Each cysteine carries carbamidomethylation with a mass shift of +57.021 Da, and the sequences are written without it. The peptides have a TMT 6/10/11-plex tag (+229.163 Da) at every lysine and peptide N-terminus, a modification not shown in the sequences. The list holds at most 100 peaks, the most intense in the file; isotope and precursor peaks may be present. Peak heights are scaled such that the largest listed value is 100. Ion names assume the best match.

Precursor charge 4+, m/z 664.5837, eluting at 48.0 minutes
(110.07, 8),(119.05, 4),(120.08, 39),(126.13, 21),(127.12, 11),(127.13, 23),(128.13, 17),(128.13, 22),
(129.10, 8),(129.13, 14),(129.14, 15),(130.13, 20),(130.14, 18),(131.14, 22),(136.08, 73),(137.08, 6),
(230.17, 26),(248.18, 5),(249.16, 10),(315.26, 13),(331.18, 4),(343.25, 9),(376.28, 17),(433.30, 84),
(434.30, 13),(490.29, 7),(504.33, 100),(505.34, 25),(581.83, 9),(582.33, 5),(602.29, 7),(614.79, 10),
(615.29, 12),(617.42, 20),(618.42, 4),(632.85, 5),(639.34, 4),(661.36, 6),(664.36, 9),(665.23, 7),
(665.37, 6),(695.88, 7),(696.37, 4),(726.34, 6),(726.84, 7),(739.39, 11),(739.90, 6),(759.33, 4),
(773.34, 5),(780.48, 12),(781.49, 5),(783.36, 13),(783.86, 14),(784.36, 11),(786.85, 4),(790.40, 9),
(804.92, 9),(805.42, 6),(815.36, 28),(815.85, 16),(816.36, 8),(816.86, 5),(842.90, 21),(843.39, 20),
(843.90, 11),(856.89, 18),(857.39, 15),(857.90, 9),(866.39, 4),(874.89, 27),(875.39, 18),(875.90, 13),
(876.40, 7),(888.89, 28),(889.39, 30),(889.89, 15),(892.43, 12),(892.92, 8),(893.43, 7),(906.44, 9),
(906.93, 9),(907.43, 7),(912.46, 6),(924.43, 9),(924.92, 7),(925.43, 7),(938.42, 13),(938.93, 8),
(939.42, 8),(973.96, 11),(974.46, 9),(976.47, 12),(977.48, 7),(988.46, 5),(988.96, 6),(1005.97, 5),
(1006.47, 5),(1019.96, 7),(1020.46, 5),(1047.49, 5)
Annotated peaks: 376.28 = y_1 +K | 433.30 = y_2 +G | 504.33 = y_3 +A | 617.42 = y_4 +I | 780.48 = y_5 +Y | 639.34 = y_10++ | 695.88 = y_11++ +L | 739.39 = y_12++ +S | 804.92 = y_13++ +M | 343.25 = b_1 +I | 490.29 = b_2 +M[+15.9949] | 661.36 = b_4 +NG | 790.40 = b_5 +E | 976.47 = b_7 +AD | 1047.49 = b_8 +A | 912.46 = b_7-CH4SO | 315.26 = a_1 | 120.08 = imm. F | 136.08 = imm. Y | 230.17 = tag ion | 126.13 = reporter ion | 127.12 = reporter ion | 127.13 = reporter ion | 128.13 = reporter ion | 128.13 = reporter ion | 129.13 = reporter ion | 129.14 = reporter ion | 130.13 = reporter ion | 130.14 = reporter ion | 131.14 = reporter ion | 137.08 = imm. Y isotope | 434.30 = y_2 isotope | 505.34 = y_3 isotope | 618.42 = y_4 isotope | 739.90 = y_12++ isotope | 781.49 = y_5 isotope | 805.42 = y_13++ isotope | 977.48 = b_7 isotope
Match: IM[+15.9949]NGEADAMSLDGGFVYIAGK with a sodium ion in place of a proton (+21.982 Da); the site is not settled [high, 90%]
Protein: Serotransferrin (TF, P02787)

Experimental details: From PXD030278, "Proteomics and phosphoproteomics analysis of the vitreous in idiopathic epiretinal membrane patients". The specimen is from Homo sapiens. Sample conditions: material: vitreous humor. Protein digestion was performed with trypsin. Which instrument and fragmentation? Orbitrap Exploris 480 and HCD.